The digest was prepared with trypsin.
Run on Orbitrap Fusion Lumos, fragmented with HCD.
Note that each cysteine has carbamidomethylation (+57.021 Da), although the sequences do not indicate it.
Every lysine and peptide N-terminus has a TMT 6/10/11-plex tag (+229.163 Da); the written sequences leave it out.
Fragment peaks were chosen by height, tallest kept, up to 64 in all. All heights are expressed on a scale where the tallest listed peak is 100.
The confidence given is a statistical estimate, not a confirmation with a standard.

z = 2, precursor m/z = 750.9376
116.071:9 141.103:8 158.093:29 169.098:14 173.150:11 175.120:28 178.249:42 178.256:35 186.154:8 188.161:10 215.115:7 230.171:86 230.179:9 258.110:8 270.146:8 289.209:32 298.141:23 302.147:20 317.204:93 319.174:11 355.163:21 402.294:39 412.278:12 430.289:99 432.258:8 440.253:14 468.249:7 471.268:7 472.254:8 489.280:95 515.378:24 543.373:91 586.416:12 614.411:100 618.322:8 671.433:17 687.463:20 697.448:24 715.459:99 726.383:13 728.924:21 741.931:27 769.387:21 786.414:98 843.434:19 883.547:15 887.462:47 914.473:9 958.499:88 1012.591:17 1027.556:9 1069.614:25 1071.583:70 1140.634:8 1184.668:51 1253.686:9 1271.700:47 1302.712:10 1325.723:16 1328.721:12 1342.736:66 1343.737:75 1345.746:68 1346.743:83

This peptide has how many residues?
The peptide is 13 residues long.

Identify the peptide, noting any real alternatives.
SLLATPAEGLSGR
Estimated probability: 99%

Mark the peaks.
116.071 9 ?
141.103 8 internal PA-28
158.093 29 y1-17
169.098 14 internal PA
173.150 11 ?
175.120 28 y1
178.249 42 ?
178.256 35 ?
186.154 8 ?
188.161 10 ?
215.115 7 y2-17
230.171 86 tag ion
230.179 9 ?
258.110 8 internal AEG
270.146 8 internal ATP
289.209 32 a1
298.141 23 internal PAE
302.147 20 y3-17
317.204 93 b1
319.174 11 y3
355.163 21 internal PAEG
402.294 39 a2
412.278 12 b2-18
430.289 99 b2
432.258 8 y4
440.253 14 ?
468.249 7 internal PAEGL
471.268 7 y5-18
472.254 8 y5-17
489.280 95 y5
515.378 24 a3
543.373 91 b3
586.416 12 a4
614.411 100 b4
618.322 8 y6
671.433 17 ?
687.463 20 a5
697.448 24 b5-18
715.459 99 b5
726.383 13 ?
728.924 21 ?
741.931 27 precursor-18^2
769.387 21 y8-17
786.414 98 y8
843.434 19 ?
883.547 15 b7
887.462 47 y9
914.473 9 ?
958.499 88 y10
1012.591 17 b8
1027.556 9 ?
1069.614 25 b9
1071.583 70 y11
1140.634 8 ?
1184.668 51 y12
1253.686 9 ?
1271.700 47 ?
1302.712 10 ?
1325.723 16 ?
1328.721 12 ?
1342.736 66 ?
1343.737 75 ?
1345.746 68 ?
1346.743 83 ?